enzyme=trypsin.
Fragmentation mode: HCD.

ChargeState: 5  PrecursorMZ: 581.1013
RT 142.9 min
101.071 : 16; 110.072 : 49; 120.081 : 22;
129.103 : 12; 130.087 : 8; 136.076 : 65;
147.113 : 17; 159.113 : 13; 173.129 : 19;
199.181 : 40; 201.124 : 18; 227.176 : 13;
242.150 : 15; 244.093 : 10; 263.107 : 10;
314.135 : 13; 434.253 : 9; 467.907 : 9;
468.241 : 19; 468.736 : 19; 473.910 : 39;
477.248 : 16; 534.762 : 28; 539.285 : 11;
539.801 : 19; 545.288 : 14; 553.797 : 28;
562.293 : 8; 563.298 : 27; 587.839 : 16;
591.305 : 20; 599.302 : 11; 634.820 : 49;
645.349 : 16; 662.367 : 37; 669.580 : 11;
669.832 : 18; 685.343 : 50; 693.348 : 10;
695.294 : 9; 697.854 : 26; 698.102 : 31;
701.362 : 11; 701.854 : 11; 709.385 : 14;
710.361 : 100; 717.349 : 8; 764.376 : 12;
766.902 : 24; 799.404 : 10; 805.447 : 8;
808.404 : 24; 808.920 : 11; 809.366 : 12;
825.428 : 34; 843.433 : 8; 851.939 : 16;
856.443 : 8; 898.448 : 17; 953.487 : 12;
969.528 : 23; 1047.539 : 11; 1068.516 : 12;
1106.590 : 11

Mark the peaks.
y1 +K 147.11
y3 +RM 434.25
y4 +E 563.30
y5 +V 662.37
y6 +Y 825.43
y7 +Q 953.49
y7(2+) 477.25
y8 +D 1068.52
y8(2+) 534.76
y9(2+) +L 591.31
y10(2+) +S 634.82
y11(2+) +T 685.34
y13(2+) +DI 799.40
y15(2+) +PT 898.45
y15(3+) 599.30
b2 +LL 227.18
b8 969.53
b9 +H 1106.59
b9(2+) 553.80
b12(2+) +PTD 710.36
b12(3+) 473.91
b13(2+) +I 766.90
b14(3+) +T 545.29
y1-18 129.10
y1-17 130.09
y6-17 808.40
y7-18(2+) 468.24
y7-17(2+) 468.74
b12-18(2+) 701.36
b12-17(2+) 701.85
b14-17(2+) 808.92
b15-18(2+) 851.94
a2 199.18
internal SL-28 173.13
internal SL 201.12
internal DQ 244.09
internal PTD 314.14
imm(Q) 101.07
imm(H) 110.07
imm(F) 120.08
imm(Y) 136.08

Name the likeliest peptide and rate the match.
LLRFQSSHHPTDITSLDQYVERMK
How sure: 99%
Alternatives: -

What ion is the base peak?
m/z 710.361 is labelled b12(2+), which refers to the first 12 residues (LLRFQSSHHPTD), charge 2+.

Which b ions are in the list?
b2, b8, b9, b12, b13 and b14.

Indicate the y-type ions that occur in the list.
y1, y3, y4, y5, y6, y7, y8, y9, y10, y11, y13 and y15.

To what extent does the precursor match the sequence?
The mass error is +3.4 ppm, as the calculated m/z is 581.0993.